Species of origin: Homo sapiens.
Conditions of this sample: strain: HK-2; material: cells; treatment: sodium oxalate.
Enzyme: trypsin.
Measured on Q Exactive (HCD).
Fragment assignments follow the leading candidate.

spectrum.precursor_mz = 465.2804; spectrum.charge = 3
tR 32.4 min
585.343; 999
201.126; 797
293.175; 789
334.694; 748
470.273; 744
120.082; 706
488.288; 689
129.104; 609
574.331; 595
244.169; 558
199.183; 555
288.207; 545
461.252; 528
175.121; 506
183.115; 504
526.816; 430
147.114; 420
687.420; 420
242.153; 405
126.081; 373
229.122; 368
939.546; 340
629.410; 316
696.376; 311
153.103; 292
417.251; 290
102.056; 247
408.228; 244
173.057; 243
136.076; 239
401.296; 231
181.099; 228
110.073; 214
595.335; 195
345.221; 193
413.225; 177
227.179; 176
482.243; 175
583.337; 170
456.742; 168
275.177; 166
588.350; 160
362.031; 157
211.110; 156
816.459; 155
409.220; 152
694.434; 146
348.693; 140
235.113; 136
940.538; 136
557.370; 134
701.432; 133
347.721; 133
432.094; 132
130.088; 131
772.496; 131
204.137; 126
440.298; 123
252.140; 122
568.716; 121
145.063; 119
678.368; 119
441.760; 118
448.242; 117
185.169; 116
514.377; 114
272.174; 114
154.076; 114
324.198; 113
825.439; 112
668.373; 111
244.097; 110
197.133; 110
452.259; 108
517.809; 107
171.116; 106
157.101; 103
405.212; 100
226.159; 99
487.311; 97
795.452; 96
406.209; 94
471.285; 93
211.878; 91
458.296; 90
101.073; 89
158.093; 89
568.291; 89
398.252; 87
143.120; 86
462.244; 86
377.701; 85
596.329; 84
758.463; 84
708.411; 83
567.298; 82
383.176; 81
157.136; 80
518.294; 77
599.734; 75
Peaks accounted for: y1 +K at 147.114; y2 +P at 244.169; y3 +T at 345.221; y5 +VL at 557.370; y6 +H at 694.434; y6^2+ at 347.721; y8^2+ +ST at 441.760; y9 +G at 939.546; y9^2+ at 470.273; y10^2+ +I at 526.816; b2 +EV at 229.122; y1-H2O at 129.104; y1-NH3 at 130.088; y2-H2O at 226.159; y4-H2O at 440.298; y10-H2O^2+ at 517.809; b2-H2O at 211.110; b3-H2O at 324.198; a1 at 102.056; a2 at 201.126; imm H at 110.073
Sequence: EVIIGSTHVLTPK - 99%
Calculated mass: 1392.7977 Da
Matched intensity: 26%
Bond coverage: 9 of 12
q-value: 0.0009
Protein: Syntaxin-binding protein 3 (STXBP3, O00186)
Organism: Homo sapiens
Peptide ends: one end was not made by the enzyme